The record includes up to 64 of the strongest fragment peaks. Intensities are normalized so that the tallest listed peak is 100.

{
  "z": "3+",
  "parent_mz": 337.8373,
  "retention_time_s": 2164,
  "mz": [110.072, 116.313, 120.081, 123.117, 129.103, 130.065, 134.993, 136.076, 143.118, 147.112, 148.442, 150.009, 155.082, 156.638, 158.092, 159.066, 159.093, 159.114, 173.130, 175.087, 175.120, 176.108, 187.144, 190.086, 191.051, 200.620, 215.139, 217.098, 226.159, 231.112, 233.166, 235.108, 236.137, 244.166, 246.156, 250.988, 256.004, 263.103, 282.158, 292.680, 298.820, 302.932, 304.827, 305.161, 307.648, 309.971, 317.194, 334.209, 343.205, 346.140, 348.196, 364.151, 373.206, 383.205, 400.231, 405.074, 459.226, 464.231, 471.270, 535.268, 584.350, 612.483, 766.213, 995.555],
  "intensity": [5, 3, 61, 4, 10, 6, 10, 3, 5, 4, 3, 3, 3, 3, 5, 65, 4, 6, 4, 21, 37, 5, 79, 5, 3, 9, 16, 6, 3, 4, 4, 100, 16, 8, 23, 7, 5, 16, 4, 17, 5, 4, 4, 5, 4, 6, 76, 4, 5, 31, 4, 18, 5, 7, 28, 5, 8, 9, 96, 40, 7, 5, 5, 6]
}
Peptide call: DFTLAM[Oxidation]AAR [firm]
Mods: oxidation on M6 | Elemental formula: C43H70N12O14S | Theoretical neutral mass: 1010.4855 Da | Backbone bonds with an ion: 7 of 8 | Protein match: Olfactomedin-like protein 3 (OLFML3, Q9NRN5) | Taxon: Homo sapiens | Observed mass: 1010.490 Da
Peak assignments: 120.081 = imm. F, 158.092 = y1-NH3, 175.120 = y1, 187.144 = internal TL-CO, 215.139 = internal TL, 235.108 = a2, 246.156 = y2, 263.103 = b2, 317.194 = y3, 346.140 = b3-H2O, 364.151 = b3, 400.231 = y4-CH4SO, 459.226 = b4-H2O, 464.231 = y4, 471.270 = y5-CH4SO, 535.268 = y5, 584.350 = y6-CH4SO

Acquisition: Sample source (organism): Homo sapiens. The protease here was trypsin. Fragmentation was carried out by HCD.